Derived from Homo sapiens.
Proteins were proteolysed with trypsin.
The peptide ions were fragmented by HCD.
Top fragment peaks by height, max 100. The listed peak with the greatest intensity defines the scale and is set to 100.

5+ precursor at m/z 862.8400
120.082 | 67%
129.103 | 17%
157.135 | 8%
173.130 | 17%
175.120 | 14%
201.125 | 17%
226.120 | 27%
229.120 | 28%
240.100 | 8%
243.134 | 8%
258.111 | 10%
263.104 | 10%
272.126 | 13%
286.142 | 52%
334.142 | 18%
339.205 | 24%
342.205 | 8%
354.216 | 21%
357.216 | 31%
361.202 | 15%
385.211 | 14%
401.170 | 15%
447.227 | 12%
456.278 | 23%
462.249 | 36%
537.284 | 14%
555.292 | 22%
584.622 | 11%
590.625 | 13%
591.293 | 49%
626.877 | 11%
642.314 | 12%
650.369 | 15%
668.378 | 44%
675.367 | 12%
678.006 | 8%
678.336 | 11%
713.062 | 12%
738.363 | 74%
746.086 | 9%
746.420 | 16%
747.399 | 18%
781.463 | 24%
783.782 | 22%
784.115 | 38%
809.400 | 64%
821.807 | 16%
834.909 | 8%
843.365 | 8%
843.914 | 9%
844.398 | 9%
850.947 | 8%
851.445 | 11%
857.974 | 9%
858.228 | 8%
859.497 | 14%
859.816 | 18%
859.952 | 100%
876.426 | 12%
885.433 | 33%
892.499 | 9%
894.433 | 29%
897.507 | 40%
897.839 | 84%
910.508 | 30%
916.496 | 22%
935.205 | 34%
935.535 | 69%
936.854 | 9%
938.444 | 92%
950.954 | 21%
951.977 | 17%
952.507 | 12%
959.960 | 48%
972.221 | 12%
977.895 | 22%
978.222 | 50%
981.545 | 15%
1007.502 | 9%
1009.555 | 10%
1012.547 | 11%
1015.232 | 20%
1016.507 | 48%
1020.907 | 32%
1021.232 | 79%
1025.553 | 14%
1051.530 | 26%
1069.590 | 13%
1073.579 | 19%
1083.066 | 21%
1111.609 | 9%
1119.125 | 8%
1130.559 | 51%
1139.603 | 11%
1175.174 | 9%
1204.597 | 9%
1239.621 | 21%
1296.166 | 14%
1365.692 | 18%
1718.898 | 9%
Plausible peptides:
1) SIDDFHQGTKAALSGGTTMIIDFAIPQKGGSLIEAFETWR selected as M+1, probability 90%
Mods: none
Chemical formula: C193H298N50O60S
Theoretical neutral mass: 4308.1525 Da
Backbone bonds with an ion: 20 of 39
From protein: Dihydropyrimidinase (DPYS, Q14117)
Residues the ladder does not order: S1-I2, D3-Q7, G8-T17, F23-A24, P26-Q27, G29-L32
What each peak is: 175.120 y1, 361.202 y2, 462.249 y3, 591.293 y4, 738.363 y5, 809.400 y6, 938.444 y7, 1051.530 y8, 1365.692 y12, 747.399 y13^2, 1718.898 y15, 859.952 y15^2, 916.496 y16^2, 1025.553 y18^2, 1083.066 y19^2, 1139.603 y20^2, 201.125 b2, 843.365 b7, 843.914 b17^2, 894.433 b18^2, 959.960 b19^2, 1016.507 b20^2, 678.006 b20^3, 1130.559 b22^2, 1239.621 b24^2, 1296.166 b25^2, 850.947 y15-H2O^2, 851.445 y15-NH3^2, 834.909 b17-H2O^2, 885.433 b18-H2O^2, 950.954 b19-H2O^2, 1007.502 b20-H2O^2, 173.130 a2, 226.120 int. PQ, 229.120 int. ID, 243.134 int. IE, 263.104 int. DF, 334.142 int. DFA, 339.205 int. IPQ, 342.205 int. IID, 354.216 int. PQK, 447.227 int. IDFA, 555.292 int. PQKGGS, 120.082 Imm-F, 678.336 b20^3 M+1